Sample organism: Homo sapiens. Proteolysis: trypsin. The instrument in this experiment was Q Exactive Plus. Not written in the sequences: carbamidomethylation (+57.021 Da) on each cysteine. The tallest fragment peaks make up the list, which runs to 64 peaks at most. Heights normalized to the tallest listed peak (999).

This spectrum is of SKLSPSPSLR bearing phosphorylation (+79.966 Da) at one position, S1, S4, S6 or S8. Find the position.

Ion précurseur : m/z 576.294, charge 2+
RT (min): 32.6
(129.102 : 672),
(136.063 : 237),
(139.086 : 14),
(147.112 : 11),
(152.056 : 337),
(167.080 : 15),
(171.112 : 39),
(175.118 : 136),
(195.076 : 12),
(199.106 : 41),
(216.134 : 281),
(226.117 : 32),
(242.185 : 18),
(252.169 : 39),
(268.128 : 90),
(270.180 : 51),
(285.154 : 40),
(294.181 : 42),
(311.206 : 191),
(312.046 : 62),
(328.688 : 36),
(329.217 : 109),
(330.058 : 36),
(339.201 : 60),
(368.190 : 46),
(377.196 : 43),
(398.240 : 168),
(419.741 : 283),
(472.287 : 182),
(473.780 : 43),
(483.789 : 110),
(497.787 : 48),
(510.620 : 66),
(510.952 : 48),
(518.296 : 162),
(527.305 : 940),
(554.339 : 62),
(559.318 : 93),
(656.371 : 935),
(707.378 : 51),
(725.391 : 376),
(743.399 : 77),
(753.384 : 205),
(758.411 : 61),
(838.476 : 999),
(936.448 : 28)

With the modification on S4 there is a fit to y6++ at 328.688, y5+ at 559.318 and y6+ at 656.371; with it on S6 there is not. The ions b2+ at 216.134, b3+ at 329.217 and y8+ at 936.448 fit S4 and not S1. The fragment evidence, y4+ at 472.287, y5+ at 559.318 and y6+ at 656.371, agrees with S4 but not with S8. site: S4 | peptide: SKLS(ph)PSPSLR.

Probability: 0.99
Fragment annotation: 175.118 -> y1+; 472.287 -> y4+; 559.318 -> y5+; 656.371 -> y6+; 328.688 -> y6++; 936.448 -> y8+; 216.134 -> b2+; 329.217 -> b3+; 725.391 -> y7-H3PO4+; 838.476 -> y8-H3PO4+; 419.741 -> y8-H3PO4++; 483.789 -> y9-H3PO4++; 199.106 -> b2-NH3+; 311.206 -> b3-H2O+; 398.240 -> b4-H3PO4+; 527.305 -> parent-H3PO4++; 242.185 -> int(KL)